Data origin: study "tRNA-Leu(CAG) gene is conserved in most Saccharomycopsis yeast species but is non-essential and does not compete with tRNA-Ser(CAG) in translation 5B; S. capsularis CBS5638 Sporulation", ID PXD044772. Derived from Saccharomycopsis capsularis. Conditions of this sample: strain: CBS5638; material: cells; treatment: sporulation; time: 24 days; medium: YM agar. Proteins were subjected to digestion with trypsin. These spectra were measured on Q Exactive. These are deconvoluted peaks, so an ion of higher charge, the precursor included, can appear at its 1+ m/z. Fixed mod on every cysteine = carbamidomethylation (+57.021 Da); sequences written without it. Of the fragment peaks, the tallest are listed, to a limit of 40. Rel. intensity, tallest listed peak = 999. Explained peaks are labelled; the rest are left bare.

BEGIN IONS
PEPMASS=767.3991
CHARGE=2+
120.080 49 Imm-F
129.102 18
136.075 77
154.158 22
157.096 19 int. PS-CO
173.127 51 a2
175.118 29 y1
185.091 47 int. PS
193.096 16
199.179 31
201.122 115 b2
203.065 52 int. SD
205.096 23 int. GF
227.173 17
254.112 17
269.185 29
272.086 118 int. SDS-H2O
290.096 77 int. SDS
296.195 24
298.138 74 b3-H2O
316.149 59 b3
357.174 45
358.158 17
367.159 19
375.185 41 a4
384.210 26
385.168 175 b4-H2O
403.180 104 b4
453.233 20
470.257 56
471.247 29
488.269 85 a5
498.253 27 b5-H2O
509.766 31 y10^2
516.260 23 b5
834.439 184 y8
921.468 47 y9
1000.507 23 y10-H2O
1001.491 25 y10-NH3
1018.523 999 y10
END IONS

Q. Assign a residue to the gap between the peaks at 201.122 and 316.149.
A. Observed 115.027, residue mass 115.027, matched to aspartate (D).

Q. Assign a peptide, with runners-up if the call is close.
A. LSDSLPSPSSLAGFR
Est. probability: 99%

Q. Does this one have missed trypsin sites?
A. There are none.

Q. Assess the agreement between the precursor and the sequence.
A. Referenced to the computed m/z of 767.3990, the error is +0.1 ppm.

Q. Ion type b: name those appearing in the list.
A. b2, b3, b4 and b5.

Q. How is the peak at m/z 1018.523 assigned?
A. That peak, m/z 1018.523, is y10: the last 10 residues (PSPSSLAGFR), charge 1+.